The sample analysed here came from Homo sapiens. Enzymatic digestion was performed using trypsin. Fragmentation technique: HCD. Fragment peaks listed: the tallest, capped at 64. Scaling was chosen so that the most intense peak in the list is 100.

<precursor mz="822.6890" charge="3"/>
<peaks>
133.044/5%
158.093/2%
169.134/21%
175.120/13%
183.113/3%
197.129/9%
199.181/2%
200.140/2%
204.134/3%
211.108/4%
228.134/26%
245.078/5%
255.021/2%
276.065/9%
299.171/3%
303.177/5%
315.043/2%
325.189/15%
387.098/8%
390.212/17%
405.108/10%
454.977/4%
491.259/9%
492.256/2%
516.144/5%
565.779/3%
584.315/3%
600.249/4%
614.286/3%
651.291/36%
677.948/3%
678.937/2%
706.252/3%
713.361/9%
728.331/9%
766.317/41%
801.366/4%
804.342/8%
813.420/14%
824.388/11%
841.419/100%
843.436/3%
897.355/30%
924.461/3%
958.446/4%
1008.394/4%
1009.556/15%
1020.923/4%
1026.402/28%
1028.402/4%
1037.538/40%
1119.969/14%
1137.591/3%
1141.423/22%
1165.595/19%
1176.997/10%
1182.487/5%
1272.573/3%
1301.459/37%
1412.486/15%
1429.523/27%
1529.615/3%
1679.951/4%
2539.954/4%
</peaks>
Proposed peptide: INAEREQPVQC[Carbamidomethyl]DEMDC[Carbamidomethyl]TSQR
Probability: 99%
PTMs: carbamidomethylation on C11 and carbamidomethylation on C16 | Theoretical neutral mass: 2465.0370 Da | Intensity explained: 85% | Backbone bonds with an ion: 17 of 19 | Protein's organism: Homo sapiens | Measured neutral mass: 2465.045 Da | Order not fixed by the main ion series: E4-R5, P8-V9
Labelled peaks: C(cam) immonium 133.044, y1-NH3 158.093, int. PV-CO 169.134, y1 175.120, int. PV 197.129, a2 200.140, b2-NH3 211.108, b2 228.134, int. DE 245.078, int. C[Carbamidomethyl]D 276.065, b3 299.171, y2 303.177, int. QPV 325.189, int. C[Carbamidomethyl]DE-H2O 387.098, y3 390.212, int. C[Carbamidomethyl]DE 405.108, y4 491.259, b5 584.315, int. PVQC[Carbamidomethyl]D 600.249, y5 651.291, y11-H2O++ 706.252, b6 713.361, y6 766.317, a7 813.420, b7-NH3 824.388, b7 841.419, y7 897.355, y8-H2O 1008.394, y8 1026.402, b9 1037.538, y18++ 1119.969, y9 1141.423, b10 1165.595, y19++ 1176.997, y10 1301.459, y11-NH3 1412.486, y11 1429.523